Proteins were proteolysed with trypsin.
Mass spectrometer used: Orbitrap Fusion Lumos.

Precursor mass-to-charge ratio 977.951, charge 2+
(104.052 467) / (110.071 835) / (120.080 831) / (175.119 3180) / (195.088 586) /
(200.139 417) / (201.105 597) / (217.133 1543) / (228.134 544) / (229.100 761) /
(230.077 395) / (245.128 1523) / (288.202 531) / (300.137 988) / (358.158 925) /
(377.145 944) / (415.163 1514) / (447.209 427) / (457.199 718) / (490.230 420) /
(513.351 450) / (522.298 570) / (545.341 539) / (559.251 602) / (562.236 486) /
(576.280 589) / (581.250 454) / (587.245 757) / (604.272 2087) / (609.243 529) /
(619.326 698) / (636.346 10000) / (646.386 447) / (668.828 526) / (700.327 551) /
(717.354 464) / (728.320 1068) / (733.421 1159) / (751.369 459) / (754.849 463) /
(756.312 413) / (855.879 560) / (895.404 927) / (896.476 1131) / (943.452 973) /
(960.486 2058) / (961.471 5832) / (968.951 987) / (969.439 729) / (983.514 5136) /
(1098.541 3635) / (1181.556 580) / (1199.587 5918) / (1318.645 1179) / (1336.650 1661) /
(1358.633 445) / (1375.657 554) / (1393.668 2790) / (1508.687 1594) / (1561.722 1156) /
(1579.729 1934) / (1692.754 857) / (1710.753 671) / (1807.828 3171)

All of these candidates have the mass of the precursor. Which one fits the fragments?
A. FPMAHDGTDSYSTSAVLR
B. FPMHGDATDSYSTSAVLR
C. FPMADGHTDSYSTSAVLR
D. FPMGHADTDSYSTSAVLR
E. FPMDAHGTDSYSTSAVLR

The peptide is FPMADGHTDSYSTSAVLR (C).

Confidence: 0.99
Labelled peaks: imm M 104.052, imm H 110.071, imm F 120.080, y1 175.119, internal GH 195.088, internal PM-28 201.105, a2 217.133, internal PM 229.100, b2 245.128, y2 288.202, internal PMA 300.137, b3-18 358.158, internal PMAD 415.163, b4 447.209, y5 545.341, b5 562.236, internal PMADGH 609.243, y6 646.386, y12^2 668.828, a7 728.320, y7 733.421, y14^2 754.849, b7 756.312, y16^2 855.879, y17-18^2 895.404, y8 896.476, precursor-18^2 968.951, precursor-17^2 969.439, y9 983.514, y10 1098.541, y11 1199.587, y12-18 1318.645, y12 1336.650, y13-18 1375.657, y13 1393.668, y14 1508.687, y15-18 1561.722, y15 1579.729, y16-18 1692.754, y16 1710.753, y17 1807.828